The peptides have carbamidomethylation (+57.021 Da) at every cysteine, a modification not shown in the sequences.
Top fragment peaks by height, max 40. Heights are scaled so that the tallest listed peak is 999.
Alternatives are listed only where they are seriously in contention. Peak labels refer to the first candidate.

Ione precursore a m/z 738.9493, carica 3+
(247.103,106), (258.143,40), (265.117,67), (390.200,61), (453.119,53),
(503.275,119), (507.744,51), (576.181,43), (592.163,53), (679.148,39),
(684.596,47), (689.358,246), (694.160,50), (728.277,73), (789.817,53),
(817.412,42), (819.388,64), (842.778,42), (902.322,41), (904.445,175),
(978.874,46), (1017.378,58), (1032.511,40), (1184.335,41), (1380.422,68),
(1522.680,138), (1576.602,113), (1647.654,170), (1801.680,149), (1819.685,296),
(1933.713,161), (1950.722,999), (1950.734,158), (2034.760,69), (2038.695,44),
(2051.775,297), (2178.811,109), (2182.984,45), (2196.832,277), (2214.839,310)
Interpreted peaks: 390.200: y3 | 503.275: y4 | 689.358: y5 | 817.412: y6 | 904.445: y7 | 1032.511: y8 | 1522.680: y12 | 1950.734: y16 | 2051.775: y17 | 684.596: y17+++ | 265.117: b2 | 258.143: y2-H2O | 507.744: y8-H2O++ | 1933.713: y16-NH3 | 2034.760: y17-NH3 | 1017.378: y17-H2O++ | 247.103: b2-H2O | 1380.422: b12-H2O | 2214.839: prec
Rank 1: YTM(ox)GDAPDYDQSQWLNEK + a calcium ion in place of two protons (+37.947 Da) (site open)
Est. probability: 75%
Alternatives: YTMGDAP(ox)DYDQSQWLNEK and a calcium ion in place of two protons (+37.947 Da), position not fixed by the fragments (prob. 15%)
The site of the modification is ambiguous.
Source protein: Glutathione S-transferase Mu 7 (Gstm7, Q80W21)
Protein positions: 33-50
Taxon: Mus musculus

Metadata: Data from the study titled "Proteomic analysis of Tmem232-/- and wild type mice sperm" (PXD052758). Source species: Mus musculus. Conditions of this sample: material: sperm from caudal epididymis; time: 8 weeks old; multiplexed genotypes: Tmem232 knockout and wild type. Protease for the digest: trypsin. Instrument used: timsTOF Pro. Fragment m/z values are singly charged equivalents where a charge could be assigned, and as recorded otherwise.